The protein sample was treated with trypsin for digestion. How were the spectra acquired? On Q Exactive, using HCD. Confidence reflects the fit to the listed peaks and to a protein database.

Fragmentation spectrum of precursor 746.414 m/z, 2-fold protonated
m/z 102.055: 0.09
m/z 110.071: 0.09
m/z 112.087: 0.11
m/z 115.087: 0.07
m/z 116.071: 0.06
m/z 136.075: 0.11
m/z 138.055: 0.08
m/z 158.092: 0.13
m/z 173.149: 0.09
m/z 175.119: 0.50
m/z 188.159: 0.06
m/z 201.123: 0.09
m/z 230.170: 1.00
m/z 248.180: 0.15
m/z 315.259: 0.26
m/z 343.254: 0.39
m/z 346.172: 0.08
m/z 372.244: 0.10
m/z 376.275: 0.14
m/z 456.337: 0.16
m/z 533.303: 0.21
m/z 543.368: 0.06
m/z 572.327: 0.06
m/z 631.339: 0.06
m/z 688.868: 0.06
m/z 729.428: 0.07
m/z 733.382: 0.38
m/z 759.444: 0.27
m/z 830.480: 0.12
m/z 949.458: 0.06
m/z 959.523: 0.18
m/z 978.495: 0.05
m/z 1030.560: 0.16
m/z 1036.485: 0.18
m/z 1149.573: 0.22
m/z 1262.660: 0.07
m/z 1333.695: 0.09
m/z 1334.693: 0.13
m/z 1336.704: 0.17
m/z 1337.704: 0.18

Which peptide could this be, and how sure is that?
(+229.16)-LLSTDAEAVSTR
Assignment confidence: 0.99

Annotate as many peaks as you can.
102.06 = imm. E | 112.09 = imm. R-NH3 | 158.09 = y1-NH3 | 175.12 = y1 | 201.12 = internal LS | 230.17 = whole tag | 315.26 = a1 | 343.25 = b1 | 346.17 = y3-NH3 | 456.34 = b2 | 533.30 = y5 | 543.37 = b3 | 733.38 = y7 | 759.44 = b5 | 830.48 = b6 | 949.46 = y9 | 959.52 = b7 | 1030.56 = b8 | 1036.49 = y10 | 1149.57 = y11

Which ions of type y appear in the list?
y1, y5, y7, y9, y10 and y11.

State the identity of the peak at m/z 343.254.
At m/z 343.254 the ion is b1, which denotes the first residue (L), charge 1+.

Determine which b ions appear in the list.
b1, b2, b3, b5, b6, b7 and b8.

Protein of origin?
Transcription initiation factor TFIID subunit 7 (Taf7, Q9R1C0), residues 169 to 180.